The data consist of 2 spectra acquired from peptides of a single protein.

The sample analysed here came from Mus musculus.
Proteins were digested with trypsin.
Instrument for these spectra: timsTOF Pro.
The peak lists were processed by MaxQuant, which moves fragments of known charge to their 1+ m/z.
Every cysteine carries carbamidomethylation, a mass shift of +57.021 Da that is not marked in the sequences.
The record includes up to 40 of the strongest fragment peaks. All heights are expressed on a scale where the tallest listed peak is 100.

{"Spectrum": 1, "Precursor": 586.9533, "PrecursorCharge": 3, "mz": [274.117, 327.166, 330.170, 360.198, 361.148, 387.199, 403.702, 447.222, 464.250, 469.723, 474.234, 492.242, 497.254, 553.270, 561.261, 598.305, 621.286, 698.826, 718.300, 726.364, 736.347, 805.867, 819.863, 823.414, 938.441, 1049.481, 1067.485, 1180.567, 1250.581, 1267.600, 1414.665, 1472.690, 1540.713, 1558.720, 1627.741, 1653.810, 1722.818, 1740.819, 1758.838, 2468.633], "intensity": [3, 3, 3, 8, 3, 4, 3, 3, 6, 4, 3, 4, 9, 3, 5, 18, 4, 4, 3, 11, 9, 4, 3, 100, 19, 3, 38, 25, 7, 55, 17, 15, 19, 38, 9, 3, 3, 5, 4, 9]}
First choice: LSSGFSLEDPQTHANR
Reliability: 99%
Other possibilities: none
Assigned peaks: {"y7": 823.414, "y11": 1267.600, "y14": 1558.720, "y9": 1067.485, "y10": 1180.567, "y8": 938.441, "y14-H2O": 1540.713, "y5": 598.305, "y12": 1414.665, "y6": 726.364, "y15-H2O": 1627.741, "y4": 497.254, "y13²⁺": 736.347, "y3": 360.198, "y11-NH3": 1250.581, "a5": 464.250, "b6-H2O": 561.261, "y8²⁺": 469.723, "p": 1758.838, "b5": 492.242, "y12-H2O²⁺": 698.826, "b4-H2O": 327.166, "y9-H2O": 1049.481, "b5-H2O": 474.234}

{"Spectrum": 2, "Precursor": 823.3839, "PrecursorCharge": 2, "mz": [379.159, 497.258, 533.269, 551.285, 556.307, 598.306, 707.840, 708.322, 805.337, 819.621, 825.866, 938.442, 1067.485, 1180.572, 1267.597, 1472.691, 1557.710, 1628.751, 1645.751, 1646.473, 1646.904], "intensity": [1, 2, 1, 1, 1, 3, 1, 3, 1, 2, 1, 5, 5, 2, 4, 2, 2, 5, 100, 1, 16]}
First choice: SSGFSLEDPQTHANR
Reliability: 99%
Other possibilities: none
Assigned peaks: {"p": 1645.751, "y9": 1067.485, "y8": 938.442, "y11": 1267.597, "y5": 598.306, "b7": 708.322, "y10": 1180.572, "y4": 497.258, "b8-H2O": 805.337, "b4": 379.159, "y12²⁺": 707.840}

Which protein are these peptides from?
Heat shock protein HSP 90-alpha (Hsp90aa1, P07901).

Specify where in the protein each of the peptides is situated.
LSSGFSLEDPQTHANR (673-688), SSGFSLEDPQTHANR (674-688).

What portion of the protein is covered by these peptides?
16 of 733 residues, which is 2%.